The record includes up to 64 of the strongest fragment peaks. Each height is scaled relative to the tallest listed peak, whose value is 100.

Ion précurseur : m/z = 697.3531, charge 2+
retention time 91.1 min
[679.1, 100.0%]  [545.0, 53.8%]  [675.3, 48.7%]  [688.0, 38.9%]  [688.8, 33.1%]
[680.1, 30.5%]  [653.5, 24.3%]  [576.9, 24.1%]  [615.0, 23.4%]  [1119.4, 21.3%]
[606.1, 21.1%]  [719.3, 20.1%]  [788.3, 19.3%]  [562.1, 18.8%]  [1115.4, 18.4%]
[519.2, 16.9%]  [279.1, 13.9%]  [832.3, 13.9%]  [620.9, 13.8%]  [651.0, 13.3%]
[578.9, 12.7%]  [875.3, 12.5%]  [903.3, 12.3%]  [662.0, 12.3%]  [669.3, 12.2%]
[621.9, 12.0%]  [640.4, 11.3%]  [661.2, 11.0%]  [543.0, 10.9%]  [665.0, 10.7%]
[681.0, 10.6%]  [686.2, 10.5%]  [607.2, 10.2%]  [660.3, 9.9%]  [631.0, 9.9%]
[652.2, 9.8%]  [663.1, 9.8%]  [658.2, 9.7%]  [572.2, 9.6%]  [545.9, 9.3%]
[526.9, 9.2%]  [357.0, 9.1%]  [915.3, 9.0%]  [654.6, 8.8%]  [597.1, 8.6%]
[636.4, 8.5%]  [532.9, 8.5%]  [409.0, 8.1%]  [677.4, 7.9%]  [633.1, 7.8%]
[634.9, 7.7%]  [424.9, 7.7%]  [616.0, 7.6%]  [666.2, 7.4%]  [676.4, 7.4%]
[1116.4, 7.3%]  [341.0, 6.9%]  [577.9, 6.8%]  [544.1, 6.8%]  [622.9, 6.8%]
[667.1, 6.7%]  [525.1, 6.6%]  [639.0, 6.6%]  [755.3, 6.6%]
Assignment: (+26.02)-TFSEAIISGEWK [very likely]
Modifications: an acetaldehyde adduct on the N-terminus
Matched intensity: 27%
Backbone bonds with an ion: 6 of 11
From protein: Glucose-6-phosphate isomerase (pgi, P0A6T2)
Location: 129-140
Neutral mass: 1392.692 Da
Matched peaks:
[679.1, 100.0%][none]  [545.0, 53.8%][none]  [675.3, 48.7%][b6]  [688.0, 38.9%][precursor-18(2+)]  [688.8, 33.1%][none]
[680.1, 30.5%][none]  [653.5, 24.3%][none]  [576.9, 24.1%][none]  [615.0, 23.4%][none]  [1119.4, 21.3%][y10]
[606.1, 21.1%][y5]  [719.3, 20.1%][y6]  [788.3, 19.3%][b7]  [562.1, 18.8%][b5]  [1115.4, 18.4%][none]
[519.2, 16.9%][y4]  [279.1, 13.9%][none]  [832.3, 13.9%][y7]  [620.9, 13.8%][none]  [651.0, 13.3%][none]
[578.9, 12.7%][none]  [875.3, 12.5%][b8]  [903.3, 12.3%][y8]  [662.0, 12.3%][none]  [669.3, 12.2%][none]
[621.9, 12.0%][none]  [640.4, 11.3%][none]  [661.2, 11.0%][none]  [543.0, 10.9%][none]  [665.0, 10.7%][none]
[681.0, 10.6%][none]  [686.2, 10.5%][none]  [607.2, 10.2%][y5+i]  [660.3, 9.9%][none]  [631.0, 9.9%][none]
[652.2, 9.8%][none]  [663.1, 9.8%][none]  [658.2, 9.7%][none]  [572.2, 9.6%][none]  [545.9, 9.3%][none]
[526.9, 9.2%][none]  [357.0, 9.1%][none]  [915.3, 9.0%][none]  [654.6, 8.8%][none]  [597.1, 8.6%][none]
[636.4, 8.5%][none]  [532.9, 8.5%][none]  [409.0, 8.1%][none]  [677.4, 7.9%][none]  [633.1, 7.8%][none]
[634.9, 7.7%][none]  [424.9, 7.7%][none]  [616.0, 7.6%][none]  [666.2, 7.4%][none]  [676.4, 7.4%][b6+i]
[1116.4, 7.3%][none]  [341.0, 6.9%][none]  [577.9, 6.8%][none]  [544.1, 6.8%][none]  [622.9, 6.8%][none]
[667.1, 6.7%][none]  [525.1, 6.6%][none]  [639.0, 6.6%][none]  [755.3, 6.6%][none]

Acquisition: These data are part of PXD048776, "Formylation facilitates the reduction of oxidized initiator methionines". The sample was prepared from Escherichia coli. Conditions of this sample: method: C18 nanoLC, Orbitrap Fusion Lumos, positive mode, DDA CID. The proteins had been digested by trypsin. Fragmented by CID. Fragment masses are of low resolution, good to about 0.5 m/z.